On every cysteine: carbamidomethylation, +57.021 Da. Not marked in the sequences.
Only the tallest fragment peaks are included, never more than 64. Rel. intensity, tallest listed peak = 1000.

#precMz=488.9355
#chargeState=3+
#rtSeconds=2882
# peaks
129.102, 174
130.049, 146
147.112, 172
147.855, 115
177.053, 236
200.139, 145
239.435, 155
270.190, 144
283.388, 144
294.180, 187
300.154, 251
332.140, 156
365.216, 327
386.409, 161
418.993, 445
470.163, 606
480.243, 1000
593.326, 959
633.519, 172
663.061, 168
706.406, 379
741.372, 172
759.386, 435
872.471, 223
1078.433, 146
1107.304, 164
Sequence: AKLSTEELLDAFK (confidence 99%)
Modifications: none; Error: -1.7 ppm; Explained intensity: 60%; Bonds covered: 7 of 12; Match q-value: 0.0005; Protein: Large ribosomal subunit protein bL12 (rplL, I7G5C1); Observed mass: 1463.785 Da; Order taken from the database: A1-K2, L3-E7
Interpreted peaks:
- 480.24: y4
- 593.33: y5
- 759.39: b7
- 706.41: y6
- 365.22: y3
- 300.15: internal-LDA
- 872.47: b8
- 294.18: y2
- 129.10: y1-H2O
- 147.11: y1
- 741.37: b7-H2O
- 200.14: b2

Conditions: Species: Mycolicibacterium smegmatis. Sample details: material: cells; genotype: CarD-FLAG; treatment: anhydrotetracycline induction; dose: 1 ng/mL anhydrotetracycline; time: stationary phase (24 h); medium: Middlebrook 7H9 with 0.2% glycerol and 0.05% Tween 80; extract: anti-FLAG immunoprecipitation eluate. The protease used was trypsin. Fragmentation: HCD; instrument: Orbitrap Fusion Lumos.